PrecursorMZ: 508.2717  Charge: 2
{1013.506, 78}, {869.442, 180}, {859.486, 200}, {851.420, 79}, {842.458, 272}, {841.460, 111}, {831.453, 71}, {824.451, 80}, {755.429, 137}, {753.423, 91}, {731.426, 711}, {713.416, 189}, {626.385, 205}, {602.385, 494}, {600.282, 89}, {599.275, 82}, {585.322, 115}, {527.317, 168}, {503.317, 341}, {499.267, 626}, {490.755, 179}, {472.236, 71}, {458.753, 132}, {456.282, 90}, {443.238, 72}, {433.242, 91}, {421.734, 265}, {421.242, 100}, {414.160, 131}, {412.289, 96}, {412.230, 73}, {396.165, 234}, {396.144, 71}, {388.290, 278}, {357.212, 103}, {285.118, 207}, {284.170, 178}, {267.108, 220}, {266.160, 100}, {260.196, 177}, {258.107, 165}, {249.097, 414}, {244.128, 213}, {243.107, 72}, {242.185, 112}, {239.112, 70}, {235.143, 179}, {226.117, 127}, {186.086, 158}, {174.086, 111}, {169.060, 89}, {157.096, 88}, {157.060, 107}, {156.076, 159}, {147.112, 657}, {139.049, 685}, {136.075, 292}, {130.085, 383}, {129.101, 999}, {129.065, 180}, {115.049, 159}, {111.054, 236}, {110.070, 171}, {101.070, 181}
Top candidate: (+42.01)-GGQEVDKLK
Probability: 90%
Mods: acetylation on the N-terminus
Molecular formula: C43H74N12O16
Calculated mass: 1014.5346 Da
Precursor error: -5.6 ppm
Explained intensity: 65%
Protein match: Small ribosomal subunit protein uS3 (rpsC, A5FMZ4)
Measured neutral mass: 1014.529 Da
Order not fixed by the main ion series: none
Annotated peaks: Imm-Q = 101.070, a2 = 129.065, y1-H2O = 129.101, y1-NH3 = 130.085, b2-H2O = 139.049, y1 = 147.112, b2 = 157.060, GQ internal = 186.086, y2-H2O = 242.185, DK internal = 244.128, QE internal = 258.107, y2 = 260.196, b3-H2O = 267.108, b3 = 285.118, y6-H2O++ = 357.212, y3 = 388.290, b4 = 414.160, y7-H2O++ = 421.242, y7-NH3++ = 421.734, VDKL internal = 456.282, y8++ = 458.753, EVDK internal = 472.236, precursor-H2O++ = 499.267, y4 = 503.317, y5 = 602.385, y6-H2O = 713.416, y6 = 731.426, y7-NH3 = 842.458, b8-H2O = 851.420, y7 = 859.486

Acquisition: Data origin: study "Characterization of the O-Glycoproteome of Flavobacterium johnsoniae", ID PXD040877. This one is from Flavobacterium johnsoniae UW101. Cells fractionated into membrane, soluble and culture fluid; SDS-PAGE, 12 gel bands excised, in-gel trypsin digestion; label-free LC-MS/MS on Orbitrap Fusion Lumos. The sample: strain: UW101; material: soluble fraction; extract: SDS-PAGE gel bands, trypsin digest. The proteins had been digested by trypsin. The mass spectrometer was Orbitrap Fusion Lumos.